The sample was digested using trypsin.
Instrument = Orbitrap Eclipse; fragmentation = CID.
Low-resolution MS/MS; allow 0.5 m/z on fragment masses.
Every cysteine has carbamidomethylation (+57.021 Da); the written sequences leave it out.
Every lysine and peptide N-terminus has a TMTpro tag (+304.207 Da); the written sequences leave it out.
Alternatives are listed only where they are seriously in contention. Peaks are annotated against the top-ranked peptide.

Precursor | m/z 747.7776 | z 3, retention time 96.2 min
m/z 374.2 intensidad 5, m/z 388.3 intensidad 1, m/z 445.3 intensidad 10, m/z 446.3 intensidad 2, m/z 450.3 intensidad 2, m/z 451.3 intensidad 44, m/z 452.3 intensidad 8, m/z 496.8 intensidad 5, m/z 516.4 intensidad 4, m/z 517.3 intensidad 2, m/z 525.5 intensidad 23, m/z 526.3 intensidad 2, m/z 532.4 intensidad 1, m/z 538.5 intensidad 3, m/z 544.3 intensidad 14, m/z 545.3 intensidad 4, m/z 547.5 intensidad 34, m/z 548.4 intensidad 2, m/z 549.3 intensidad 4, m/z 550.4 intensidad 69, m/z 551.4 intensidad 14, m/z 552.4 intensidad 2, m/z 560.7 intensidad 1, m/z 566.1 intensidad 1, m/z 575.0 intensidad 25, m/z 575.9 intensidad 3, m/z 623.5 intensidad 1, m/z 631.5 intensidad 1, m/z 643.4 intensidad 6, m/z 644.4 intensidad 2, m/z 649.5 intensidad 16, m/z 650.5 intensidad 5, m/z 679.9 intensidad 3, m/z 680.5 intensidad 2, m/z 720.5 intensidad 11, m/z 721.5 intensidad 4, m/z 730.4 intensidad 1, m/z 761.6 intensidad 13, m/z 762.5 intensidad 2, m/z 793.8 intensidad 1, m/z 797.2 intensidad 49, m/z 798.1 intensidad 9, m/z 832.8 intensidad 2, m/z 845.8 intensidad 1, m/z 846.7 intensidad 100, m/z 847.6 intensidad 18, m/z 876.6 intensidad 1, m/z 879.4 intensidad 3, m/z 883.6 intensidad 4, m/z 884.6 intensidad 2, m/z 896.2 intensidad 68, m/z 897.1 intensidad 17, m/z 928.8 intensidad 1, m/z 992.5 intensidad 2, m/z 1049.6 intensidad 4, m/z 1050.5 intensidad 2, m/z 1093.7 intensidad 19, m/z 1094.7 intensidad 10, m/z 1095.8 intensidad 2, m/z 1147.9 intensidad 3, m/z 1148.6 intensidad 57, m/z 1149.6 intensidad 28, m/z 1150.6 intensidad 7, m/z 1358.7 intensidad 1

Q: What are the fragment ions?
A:
m/z 451.3: y1
m/z 550.4: y2
m/z 649.5: y3
m/z 720.5: y4
m/z 883.6: y5
m/z 1093.7: y7
m/z 547.5: y7(2+)
m/z 879.4: b5
m/z 992.5: b6
m/z 1049.6: b7
m/z 525.5: b7(2+)
m/z 1148.6: b8
m/z 575.0: b8(2+)
m/z 1358.7: b10
m/z 679.9: b10(2+)
m/z 761.6: b11(2+)
m/z 797.2: b12(2+)
m/z 846.7: b13(2+)
m/z 896.2: b14(2+)
m/z 516.4: b7-18(2+)
m/z 452.3: y1+i
m/z 551.4: y2+i
m/z 650.5: y3+i
m/z 721.5: y4+i
m/z 884.6: y5+i
m/z 1050.5: b7+i
m/z 1094.7: y7+i
m/z 1149.6: b8+i

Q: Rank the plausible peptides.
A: SMLDQLGVPLYAVVK
Conf.: 99%